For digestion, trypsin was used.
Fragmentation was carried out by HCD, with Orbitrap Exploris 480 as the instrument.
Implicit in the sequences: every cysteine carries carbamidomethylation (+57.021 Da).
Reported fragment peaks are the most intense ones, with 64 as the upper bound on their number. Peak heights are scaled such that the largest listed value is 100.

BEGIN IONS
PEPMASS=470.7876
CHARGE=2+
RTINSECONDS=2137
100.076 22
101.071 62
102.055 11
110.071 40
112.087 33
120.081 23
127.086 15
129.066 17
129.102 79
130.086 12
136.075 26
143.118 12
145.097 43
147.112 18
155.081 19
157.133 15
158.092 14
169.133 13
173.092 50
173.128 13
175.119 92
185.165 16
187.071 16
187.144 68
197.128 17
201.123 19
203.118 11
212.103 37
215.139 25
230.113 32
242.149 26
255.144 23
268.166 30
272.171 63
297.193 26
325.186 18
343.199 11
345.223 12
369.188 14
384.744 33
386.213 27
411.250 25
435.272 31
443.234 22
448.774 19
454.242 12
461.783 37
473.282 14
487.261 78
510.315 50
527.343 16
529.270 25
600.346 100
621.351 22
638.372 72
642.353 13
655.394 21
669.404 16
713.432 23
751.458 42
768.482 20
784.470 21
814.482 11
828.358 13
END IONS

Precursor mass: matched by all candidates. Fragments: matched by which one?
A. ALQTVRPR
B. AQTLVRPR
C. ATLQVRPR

Chosen: C (ATLQVRPR).

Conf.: 99%
Fragment annotation: 175.119 is y1, 638.372 is y5-17, 272.171 is y2, 101.071 is imm(Q), 510.315 is y4-17, 173.092 is b2, 145.097 is a2, 751.458 is y6-17, 461.783 is precursor-18^2, 384.744 is y6^2, 112.087 is imm(R-17), 435.272 is y7^2, 268.166 is b3-18, 255.144 is y2-17, 655.394 is y5, 768.482 is y6, 155.081 is b2-18, 325.186 is int. TLQ-18, 527.343 is y4, 669.404 is b6, 158.092 is y1-17, 343.199 is int. TLQ